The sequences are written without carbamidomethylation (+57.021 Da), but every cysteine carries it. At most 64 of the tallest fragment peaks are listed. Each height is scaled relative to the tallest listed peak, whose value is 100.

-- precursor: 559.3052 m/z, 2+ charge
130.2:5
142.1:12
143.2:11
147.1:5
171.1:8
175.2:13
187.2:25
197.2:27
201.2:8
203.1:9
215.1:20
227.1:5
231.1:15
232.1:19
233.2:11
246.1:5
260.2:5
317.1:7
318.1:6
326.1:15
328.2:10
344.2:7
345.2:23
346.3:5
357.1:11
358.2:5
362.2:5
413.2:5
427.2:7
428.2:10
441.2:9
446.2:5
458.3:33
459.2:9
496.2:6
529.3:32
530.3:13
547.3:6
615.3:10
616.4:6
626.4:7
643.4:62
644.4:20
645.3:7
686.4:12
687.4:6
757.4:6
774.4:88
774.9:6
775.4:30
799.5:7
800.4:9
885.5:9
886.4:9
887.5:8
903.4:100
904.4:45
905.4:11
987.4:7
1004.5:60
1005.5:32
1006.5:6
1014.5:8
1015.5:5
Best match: ITEMNALLGR (very high)
Mods: none | Elemental formula: C47H84N14O15S | Theoretical neutral mass: 1116.5961 Da | Error: -0.3 ppm | Explained intensity: 69% | Source protein: DegT/DnrJ/EryC1/StrS aminotransferase (Tery_4955, Q10V55) | Observed mass: 1116.596 Da | Stretches of unproven order: none
Annotation: 175.2 -> y1 | 187.2 -> a2 | 197.2 -> b2-H2O | 215.1 -> b2 | 232.1 -> y2 | 326.1 -> b3-H2O | 328.2 -> y3-NH3 | 344.2 -> b3 | 345.2 -> y3 | 441.2 -> y4-NH3 | 458.3 -> y4 | 459.2 -> y4 isotope | 529.3 -> y5 | 530.3 -> y5 isotope | 626.4 -> y6-NH3 | 643.4 -> y6 | 644.4 -> y6 isotope | 757.4 -> y7-NH3 | 774.4 -> y7 | 885.5 -> y8-H2O | 903.4 -> y8 | 904.4 -> y8 isotope | 987.4 -> y9-NH3 | 1004.5 -> y9 | 1005.5 -> y9 isotope

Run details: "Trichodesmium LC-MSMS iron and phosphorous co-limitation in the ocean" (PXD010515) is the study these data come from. The specimen is from Trichodesmium erythraeum IMS101. Recorded for this sample: strain: IMS101. The enzyme used for digestion was trypsin. Measurements were performed with Orbitrap Fusion as the instrument. Low-resolution MS/MS; allow 0.5 m/z on fragment masses.